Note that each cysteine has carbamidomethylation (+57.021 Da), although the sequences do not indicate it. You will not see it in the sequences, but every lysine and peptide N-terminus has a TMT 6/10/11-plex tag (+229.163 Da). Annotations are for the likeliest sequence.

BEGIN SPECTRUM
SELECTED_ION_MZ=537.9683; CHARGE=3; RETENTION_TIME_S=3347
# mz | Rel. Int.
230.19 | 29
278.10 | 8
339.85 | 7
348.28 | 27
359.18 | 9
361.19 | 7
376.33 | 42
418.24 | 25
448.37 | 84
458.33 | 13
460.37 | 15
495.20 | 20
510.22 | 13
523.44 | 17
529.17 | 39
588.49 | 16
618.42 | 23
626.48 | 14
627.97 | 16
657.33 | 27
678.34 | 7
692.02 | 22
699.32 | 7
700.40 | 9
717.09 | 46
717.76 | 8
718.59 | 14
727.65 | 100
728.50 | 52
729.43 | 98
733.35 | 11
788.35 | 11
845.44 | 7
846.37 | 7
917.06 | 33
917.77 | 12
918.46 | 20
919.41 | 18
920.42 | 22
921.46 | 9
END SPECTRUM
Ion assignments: y3++ at 348.28 | b4++ or y1-NH3 at 359.18 | b1 at 361.19 | y1 at 376.33 | y8+++ at 418.24 | y5++ at 448.37 | b2 at 460.37 | b3 at 588.49 | y8++ at 626.48 | y3-NH3 at 678.34 | b4-H2O at 699.32 | b5 at 788.35
Peptide call: MVQEAERYK
Match confidence: 99%
Mods: only the fixed ones
Formula: C65[13C]8H120N16[15N]2O20S
Calculated mass: 1610.8856 Da
Error: -1.6 ppm
Matched intensity: 27%
Cleavages seen: 7 of 8
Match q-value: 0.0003
Measured neutral mass: 1610.883 Da
Order not fixed by the main ion series: R7-Y8

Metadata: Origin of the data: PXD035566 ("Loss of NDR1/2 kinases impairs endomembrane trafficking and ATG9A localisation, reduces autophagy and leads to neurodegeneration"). The biological source of the sample is Mus musculus. Experimental condition: strain: C57BL/6J background; material: hippocampus; time: postnatal day 20; extract: total proteome (phospho-enrichment flow-through), high-pH reversed-phase fraction; tmt mix: 5 control and 5 Ndr1/2 double knockout hippocampi; fraction: high-pH fraction 4. Cleaved with trypsin. Measured on Orbitrap Eclipse (CID). The fragment scans are low resolution (about ±0.5 m/z).